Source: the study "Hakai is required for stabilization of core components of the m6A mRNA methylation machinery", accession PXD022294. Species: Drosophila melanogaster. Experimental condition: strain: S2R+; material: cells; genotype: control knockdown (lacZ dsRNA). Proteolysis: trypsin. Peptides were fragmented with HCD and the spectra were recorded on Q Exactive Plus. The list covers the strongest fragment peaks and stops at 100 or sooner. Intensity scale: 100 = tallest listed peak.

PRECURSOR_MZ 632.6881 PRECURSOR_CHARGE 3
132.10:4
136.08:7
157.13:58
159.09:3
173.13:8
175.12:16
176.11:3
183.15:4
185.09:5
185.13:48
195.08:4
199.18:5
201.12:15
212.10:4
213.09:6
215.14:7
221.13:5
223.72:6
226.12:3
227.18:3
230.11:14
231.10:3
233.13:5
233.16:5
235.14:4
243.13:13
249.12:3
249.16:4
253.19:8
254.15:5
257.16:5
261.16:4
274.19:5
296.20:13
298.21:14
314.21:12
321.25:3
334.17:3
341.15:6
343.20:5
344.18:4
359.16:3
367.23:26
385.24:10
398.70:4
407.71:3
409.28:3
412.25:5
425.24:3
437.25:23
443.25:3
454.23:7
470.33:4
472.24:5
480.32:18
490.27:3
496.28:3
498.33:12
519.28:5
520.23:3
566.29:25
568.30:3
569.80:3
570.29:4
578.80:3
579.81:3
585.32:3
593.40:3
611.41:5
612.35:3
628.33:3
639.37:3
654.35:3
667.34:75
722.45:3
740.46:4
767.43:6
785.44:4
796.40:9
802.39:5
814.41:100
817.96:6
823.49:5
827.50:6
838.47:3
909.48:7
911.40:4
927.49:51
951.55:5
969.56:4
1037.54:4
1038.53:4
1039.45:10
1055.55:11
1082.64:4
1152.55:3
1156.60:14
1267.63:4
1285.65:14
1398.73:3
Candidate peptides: {"ALLSIIETQLFTEYVR": "confident"}
PTMs: none; Chemical formula: C88H142N20O26; Calculated monoisotopic mass: 1895.0404 Da; Error: +1.1 ppm; Explained intensity: 84%; Bond coverage: 14 of 15; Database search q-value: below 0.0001; From protein: tRNA (cytosine(34)-C(5))-methyltransferase (Nsun2, Q9W4M9); Residues: 84-99; Organism: Drosophila melanogaster; Measured neutral mass: 1895.042 Da; Stretches of unproven order: A1-L2
Fragment annotation: 175.12 is y1+ | 274.19 is y2+ | 437.25 is y3+ | 566.29 is y4+ | 667.34 is y5+ | 334.17 is y5++ | 814.41 is y6+ | 407.71 is y6++ | 927.49 is y7+ | 1055.55 is y8+ | 1156.60 is y9+ | 578.80 is y9++ | 1285.65 is y10+ | 1398.73 is y11+ | 185.13 is b2+ | 298.21 is b3+ | 385.24 is b4+ | 498.33 is b5+ | 611.41 is b6+ | 740.46 is b7+ | 969.56 is b9+ | 1082.64 is b10+ | 257.16 is y2-NH3+ | 796.40 is y6-H2O+ | 398.70 is y6-H2O++ | 909.48 is y7-H2O+ | 1037.54 is y8-H2O+ | 1038.53 is y8-NH3+ | 519.28 is y8-H2O++ | 569.80 is y9-H2O++ | 570.29 is y9-NH3++ | 1267.63 is y10-H2O+ | 367.23 is b4-H2O+ | 480.32 is b5-H2O+ | 593.40 is b6-H2O+ | 722.45 is b7-H2O+ | 823.49 is b8-H2O+ | 951.55 is b9-H2O+ | 157.13 is a2+ | 470.33 is a5+ | 173.13 is internal-LS-CO | 199.18 is internal-LL-CO | 201.12 is internal-LS | 212.10 is internal-TQ-H2O | 213.09 is internal-ET-H2O | 215.14 is internal-IE-CO | 221.13 is internal-FT-CO | 227.18 is internal-LL | 230.11 is internal-TQ | 231.10 is internal-ET | 233.16 is internal-LF-CO | 243.13 is internal-IE | 249.12 is internal-FT | 261.16 is internal-LF | 296.20 is internal-LLS-H2O | 314.21 is internal-LLS | 341.15 is internal-ETQ-H2O | 343.20 is internal-TQL | 344.18 is internal-IET | 359.16 is internal-ETQ | 443.25 is internal-SIIE | 472.24 is internal-IETQ | 490.27 is internal-TQLF | 136.08 is immonium Y